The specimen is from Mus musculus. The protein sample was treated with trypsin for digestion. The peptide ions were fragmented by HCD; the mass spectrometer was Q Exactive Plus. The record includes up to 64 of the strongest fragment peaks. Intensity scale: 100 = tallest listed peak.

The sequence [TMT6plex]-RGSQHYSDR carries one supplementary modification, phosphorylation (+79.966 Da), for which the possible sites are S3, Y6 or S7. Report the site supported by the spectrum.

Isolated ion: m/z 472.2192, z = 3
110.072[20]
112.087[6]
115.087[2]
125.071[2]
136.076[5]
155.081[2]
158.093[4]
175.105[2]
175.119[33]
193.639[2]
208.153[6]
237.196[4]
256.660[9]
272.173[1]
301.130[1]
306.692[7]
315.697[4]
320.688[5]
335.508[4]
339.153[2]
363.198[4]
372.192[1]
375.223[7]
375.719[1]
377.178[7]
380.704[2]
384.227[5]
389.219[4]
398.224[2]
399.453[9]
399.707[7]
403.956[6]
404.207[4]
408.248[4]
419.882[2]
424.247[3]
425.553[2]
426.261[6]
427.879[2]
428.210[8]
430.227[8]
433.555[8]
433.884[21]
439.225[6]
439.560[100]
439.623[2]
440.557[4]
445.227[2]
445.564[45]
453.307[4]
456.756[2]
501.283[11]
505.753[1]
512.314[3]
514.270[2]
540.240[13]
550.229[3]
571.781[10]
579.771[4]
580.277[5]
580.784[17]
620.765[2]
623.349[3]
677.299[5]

The peptide is [TMT6plex]-RGS[Phospho]QHYSDR, with the modification on S3. ion(s): y5²⁺ at 339.153, y4 at 540.240 and y5 at 677.299 | fits: S3 | does not fit: Y6. The fragment evidence, y3 at 377.178, y4 at 540.240 and y5 at 677.299, agrees with S3 but not with S7.

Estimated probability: 99%
Labelled peaks: y1 at 175.12, y3 at 377.18, y4 at 540.24, y5 at 677.30, y5²⁺ at 339.15, b1²⁺ at 193.64, b8²⁺ at 620.77, y1-NH3 at 158.09, b2-NH3 at 426.26, b3-H3PO4 at 512.31, b3-H3PO4²⁺ at 256.66, b4-H3PO4²⁺ at 320.69, b5-H3PO4²⁺ at 389.22, b7-H3PO4²⁺ at 514.27, b8-H3PO4²⁺ at 571.78, prec-H3PO4³⁺ at 439.56, HY internal at 301.13, Imm-H at 110.07, Imm-R-NH3 at 112.09, Imm-Y at 136.08